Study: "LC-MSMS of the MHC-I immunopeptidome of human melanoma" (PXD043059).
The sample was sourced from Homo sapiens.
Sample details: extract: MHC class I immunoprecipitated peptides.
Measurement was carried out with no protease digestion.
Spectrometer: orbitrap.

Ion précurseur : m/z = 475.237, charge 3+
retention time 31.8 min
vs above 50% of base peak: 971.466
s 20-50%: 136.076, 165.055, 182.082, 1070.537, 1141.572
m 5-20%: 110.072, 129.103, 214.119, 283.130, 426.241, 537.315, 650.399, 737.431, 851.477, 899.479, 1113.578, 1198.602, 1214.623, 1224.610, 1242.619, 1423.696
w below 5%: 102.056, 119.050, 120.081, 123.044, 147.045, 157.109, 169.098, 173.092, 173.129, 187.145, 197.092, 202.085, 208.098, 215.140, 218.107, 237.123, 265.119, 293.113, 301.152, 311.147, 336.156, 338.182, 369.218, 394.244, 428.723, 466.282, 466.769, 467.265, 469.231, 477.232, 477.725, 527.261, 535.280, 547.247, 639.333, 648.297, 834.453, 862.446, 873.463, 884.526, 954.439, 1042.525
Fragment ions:
102.056: imm(E)
136.076: imm(Y)
173.092: internal AT
182.082: y1
265.119: y2-H2O
283.130: y2
336.156: y3-H2O
428.723: b7(2+)
469.231: p-H2O(3+)
477.232: b8-H2O(2+)
477.725: b8-NH3(2+)
527.261: b9-NH3(2+)
639.333: b5-NH3
954.439: b8-NH3
971.466: b8
1070.537: b9
1113.578: a10
1141.572: b10
1214.623: a11
1224.610: b11-H2O
1242.619: b11
1423.696: p
ID: RQRSQAEDVATY
Estimated confidence: 90%
Next best: none
PTMs: none
Molecular formula: C58H94N20O22
Explained intensity: 64%
Cleavages seen: 5 of 11
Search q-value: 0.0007
Neutral mass: 1422.689 Da
Residues whose order the peaks leave open: R1-E7
Likely interfering peptide: VNSIAKRY, charge 2, m/z 475.78; its peaks: b2 214.119, b3 301.152, y2 338.182, y4 537.315, y5 650.399, y6 737.431, y7 851.477